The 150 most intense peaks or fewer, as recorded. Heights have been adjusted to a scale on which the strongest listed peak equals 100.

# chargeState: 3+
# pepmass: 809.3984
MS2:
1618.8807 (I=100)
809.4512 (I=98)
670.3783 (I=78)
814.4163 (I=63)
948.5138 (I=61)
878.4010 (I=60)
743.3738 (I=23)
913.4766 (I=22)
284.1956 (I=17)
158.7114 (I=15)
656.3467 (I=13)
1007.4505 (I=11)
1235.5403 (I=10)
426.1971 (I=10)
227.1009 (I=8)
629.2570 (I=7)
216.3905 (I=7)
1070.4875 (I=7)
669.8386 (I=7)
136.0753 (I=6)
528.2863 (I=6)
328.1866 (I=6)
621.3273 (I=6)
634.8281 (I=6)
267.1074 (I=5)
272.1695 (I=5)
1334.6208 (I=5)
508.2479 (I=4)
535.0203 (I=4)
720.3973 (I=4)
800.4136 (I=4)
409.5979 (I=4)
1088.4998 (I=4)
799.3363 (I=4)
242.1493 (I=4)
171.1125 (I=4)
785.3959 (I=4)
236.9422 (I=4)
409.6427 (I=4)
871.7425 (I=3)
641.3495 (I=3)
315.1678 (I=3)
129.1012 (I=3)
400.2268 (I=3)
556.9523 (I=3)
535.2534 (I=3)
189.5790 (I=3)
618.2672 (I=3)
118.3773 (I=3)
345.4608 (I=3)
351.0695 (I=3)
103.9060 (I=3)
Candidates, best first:
- EAEGSLTEASLPEAQVASGAGAGAPR, probability 90%
Monoisotopic mass: 2425.1721 Da
Precursor mass error: +0.5 ppm
Matched intensity: 22%
Cleavages seen: 8 of 25
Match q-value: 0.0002
Source protein: EH domain-binding protein 1-like protein 1 (EHBP1L1, Q8N3D4)
Residues: 989-1014
Protein's organism: Homo sapiens
Neutral mass: 2425.173 Da
Peak labels: {"272.1695": "y2", "400.2268": "y4", "426.1971": "internal-PEAQ", "528.2863": "y6", "656.3467": "y8", "669.8386": "y15^2", "743.3738": "y9", "799.3363": "b8-H2O", "814.4163": "y10", "913.4766": "y11", "1070.4875": "b11-H2O", "1088.4998": "b11"}

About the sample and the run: Origin (species): Homo sapiens. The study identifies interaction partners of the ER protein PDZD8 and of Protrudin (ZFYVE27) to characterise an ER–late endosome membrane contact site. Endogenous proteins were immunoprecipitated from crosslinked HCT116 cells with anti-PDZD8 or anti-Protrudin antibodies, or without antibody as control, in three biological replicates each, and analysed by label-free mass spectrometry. The sample: strain: HCT116; material: cells; treatment: DSP crosslinking; extract: immunoprecipitation, on-bead tryptic digest. Protease for the digest: trypsin. The spectra were recorded on Q Exactive Plus. The software merged each recognised isotope cluster into one peak at charge 1.